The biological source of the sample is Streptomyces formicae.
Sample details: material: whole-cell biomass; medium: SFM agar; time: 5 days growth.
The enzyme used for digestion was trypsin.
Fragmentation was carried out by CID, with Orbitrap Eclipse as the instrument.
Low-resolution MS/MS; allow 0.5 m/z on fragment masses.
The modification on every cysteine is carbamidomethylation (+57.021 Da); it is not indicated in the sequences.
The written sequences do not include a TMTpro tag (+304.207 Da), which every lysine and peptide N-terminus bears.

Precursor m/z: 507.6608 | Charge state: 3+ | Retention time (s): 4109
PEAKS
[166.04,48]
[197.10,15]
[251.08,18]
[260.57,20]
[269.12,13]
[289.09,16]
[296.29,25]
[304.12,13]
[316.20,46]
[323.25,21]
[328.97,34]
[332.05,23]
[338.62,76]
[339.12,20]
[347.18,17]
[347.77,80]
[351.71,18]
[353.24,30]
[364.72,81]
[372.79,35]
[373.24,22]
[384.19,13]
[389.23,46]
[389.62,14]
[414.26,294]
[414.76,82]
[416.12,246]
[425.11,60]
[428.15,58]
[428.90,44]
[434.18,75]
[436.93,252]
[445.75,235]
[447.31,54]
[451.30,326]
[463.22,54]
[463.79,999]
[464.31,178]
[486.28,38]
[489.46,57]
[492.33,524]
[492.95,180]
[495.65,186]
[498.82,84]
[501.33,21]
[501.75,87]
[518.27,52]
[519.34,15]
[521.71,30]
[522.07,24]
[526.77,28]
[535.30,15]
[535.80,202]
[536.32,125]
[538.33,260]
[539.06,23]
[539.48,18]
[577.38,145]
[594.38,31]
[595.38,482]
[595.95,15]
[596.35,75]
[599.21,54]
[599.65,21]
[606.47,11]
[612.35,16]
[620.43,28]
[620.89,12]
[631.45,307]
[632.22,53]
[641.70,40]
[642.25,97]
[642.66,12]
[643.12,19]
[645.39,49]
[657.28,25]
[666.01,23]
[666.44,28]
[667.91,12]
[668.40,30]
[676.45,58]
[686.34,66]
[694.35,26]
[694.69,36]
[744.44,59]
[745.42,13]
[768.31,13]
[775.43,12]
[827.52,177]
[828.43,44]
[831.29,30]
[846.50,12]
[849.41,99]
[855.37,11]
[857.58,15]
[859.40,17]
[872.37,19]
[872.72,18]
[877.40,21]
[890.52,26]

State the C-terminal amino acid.
K, that is, lysine.

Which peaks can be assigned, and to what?
451.30 [y1]; 538.33 [y2]; 595.38 [y3]; 694.35 [y4]; 347.77 [y4 2+]; 890.52 [y6]; 445.75 [y6 2+]; 518.27 [b2]; 631.45 [b3]; 364.72 [b4 2+]; 827.52 [b5]; 414.26 [b5 2+]; 463.79 [b6 2+]; 492.33 [b7 2+]; 535.80 [b8 2+]; 577.38 [y3-H2O]; 436.93 [y6-H2O 2+]; 501.33 [b2-NH3]; 501.75 [p-H2O 3+]; 519.34 [b2 isotope]; 828.43 [b5 isotope]

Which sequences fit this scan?
NVLPVVGSK, 0.99

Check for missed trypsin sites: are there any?
No site was missed.

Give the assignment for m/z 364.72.
m/z 364.72 = b4 2+; the first 4 residues (NVLP), charge 2+.

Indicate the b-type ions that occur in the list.
b2, b3, b4, b5, b6, b7 and b8.